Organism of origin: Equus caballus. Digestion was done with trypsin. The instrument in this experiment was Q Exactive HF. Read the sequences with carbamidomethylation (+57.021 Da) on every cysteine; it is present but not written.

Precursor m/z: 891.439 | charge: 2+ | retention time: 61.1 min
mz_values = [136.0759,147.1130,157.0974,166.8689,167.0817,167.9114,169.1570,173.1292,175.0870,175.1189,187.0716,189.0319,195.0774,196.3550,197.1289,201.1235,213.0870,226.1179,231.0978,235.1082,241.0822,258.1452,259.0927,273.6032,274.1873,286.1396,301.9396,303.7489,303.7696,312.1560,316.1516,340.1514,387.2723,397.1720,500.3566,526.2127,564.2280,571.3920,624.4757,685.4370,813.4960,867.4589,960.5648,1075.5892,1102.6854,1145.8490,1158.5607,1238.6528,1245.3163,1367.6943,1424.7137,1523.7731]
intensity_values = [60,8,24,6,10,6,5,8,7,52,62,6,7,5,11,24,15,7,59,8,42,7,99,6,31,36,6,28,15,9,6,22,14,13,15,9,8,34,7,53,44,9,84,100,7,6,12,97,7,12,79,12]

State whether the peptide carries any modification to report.
No, there is none to report.

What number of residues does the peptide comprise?
The peptide is 15 residues long.

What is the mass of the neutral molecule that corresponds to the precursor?
It is 1780.863 Da, since (m/z − 1.00728) × 2 gives that value.

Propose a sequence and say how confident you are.
1) EEVGEYDFQNALIVR	99%

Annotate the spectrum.
mz,ion
136.0759,imm. Y
157.0974,VG internal
175.1189,y1
187.0716,GE internal
231.0978,a2
241.0822,b2-18
259.0927,b2
274.1873,y2
286.1396,EVG internal
340.1514,b3-18
387.2723,y3
397.1720,b4-18
500.3566,y4
526.2127,b5-18
571.3920,y5
685.4370,y6
813.4960,y7
960.5648,y8
1075.5892,y9
1238.6528,y10
1367.6943,y11
1424.7137,y12
1523.7731,y13

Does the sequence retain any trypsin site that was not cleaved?
Missed sites: 0.

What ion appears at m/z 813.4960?
The ion observed at m/z 813.4960 is y7. It represents the last 7 residues (QNALIVR), charge 1+.

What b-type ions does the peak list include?
b2.